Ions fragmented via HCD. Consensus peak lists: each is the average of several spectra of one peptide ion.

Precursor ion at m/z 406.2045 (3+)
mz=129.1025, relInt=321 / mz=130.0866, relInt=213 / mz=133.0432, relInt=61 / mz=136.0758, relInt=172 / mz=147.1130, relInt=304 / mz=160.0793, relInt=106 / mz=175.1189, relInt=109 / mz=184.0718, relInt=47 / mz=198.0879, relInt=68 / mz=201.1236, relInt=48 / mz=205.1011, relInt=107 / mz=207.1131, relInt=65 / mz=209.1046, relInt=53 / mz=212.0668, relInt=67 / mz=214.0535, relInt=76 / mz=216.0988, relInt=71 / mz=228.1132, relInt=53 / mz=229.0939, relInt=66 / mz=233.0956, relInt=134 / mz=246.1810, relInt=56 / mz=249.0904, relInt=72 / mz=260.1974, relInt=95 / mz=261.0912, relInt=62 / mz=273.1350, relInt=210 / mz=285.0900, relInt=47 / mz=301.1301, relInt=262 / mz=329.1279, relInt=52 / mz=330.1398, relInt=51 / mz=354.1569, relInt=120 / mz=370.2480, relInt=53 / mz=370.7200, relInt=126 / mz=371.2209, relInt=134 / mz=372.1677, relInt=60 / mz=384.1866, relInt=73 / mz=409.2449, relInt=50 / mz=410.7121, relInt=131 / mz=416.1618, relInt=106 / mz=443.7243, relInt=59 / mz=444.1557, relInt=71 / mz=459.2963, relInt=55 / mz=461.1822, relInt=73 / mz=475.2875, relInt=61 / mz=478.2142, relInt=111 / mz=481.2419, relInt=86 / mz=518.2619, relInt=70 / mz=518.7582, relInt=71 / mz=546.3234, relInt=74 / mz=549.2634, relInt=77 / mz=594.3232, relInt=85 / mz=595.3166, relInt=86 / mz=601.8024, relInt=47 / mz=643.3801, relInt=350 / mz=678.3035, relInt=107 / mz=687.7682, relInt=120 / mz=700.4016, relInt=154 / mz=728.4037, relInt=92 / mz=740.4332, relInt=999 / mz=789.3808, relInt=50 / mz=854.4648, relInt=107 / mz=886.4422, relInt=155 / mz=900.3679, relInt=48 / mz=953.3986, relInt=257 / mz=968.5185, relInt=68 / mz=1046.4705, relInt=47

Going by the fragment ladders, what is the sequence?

The neutral mass calculated from the precursor m/z 406.2045 and charge 3+ is 1215.592 Da.

y-ion ladder, read starting at the C-terminus, from H2O plus a proton (19.018):
y1 147.1130: +128.0952 = K
y2 260.1974: +113.0844 = L/I
y4 459.2963: +199.0989 = a gap, perhaps A + Q
y5 546.3234: +87.0271 = S
y6 643.3801: +97.0567 = P
y7 740.4332: +97.0531 = P
y8 854.4648: +114.0316 = N
y9 968.5185: +114.0537 = N
From the last y ion up to MH+: 248.08 = a gap, perhaps M(+15.99) + T

Putting the steps together: [248.08 Da]NNPPS[199.0989 Da]LK. This is not a full sequence. L is written for L/I.

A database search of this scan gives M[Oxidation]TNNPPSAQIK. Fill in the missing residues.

Gap 248.08 -> M[Oxidation]T (248.083)
Gap 199.0989 -> AQ (199.096)
The peptide's calculated mass is 1215.592 Da.

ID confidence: 99%
Fragment annotation: y7 740.4332; y6 643.3801; y1-H2O 129.1025; y1 147.1130; y1-NH3 130.0866; y7(2+) 370.7200; y8 854.4648; y2 260.1974; int. PPSAQ 481.2419; int. PPSAQI 594.3232; y5 546.3234; int. PSAQ 384.1866; b2 249.0904; y9 968.5185; y4 459.2963; y3-H2O 370.2480; int. TNN 330.1398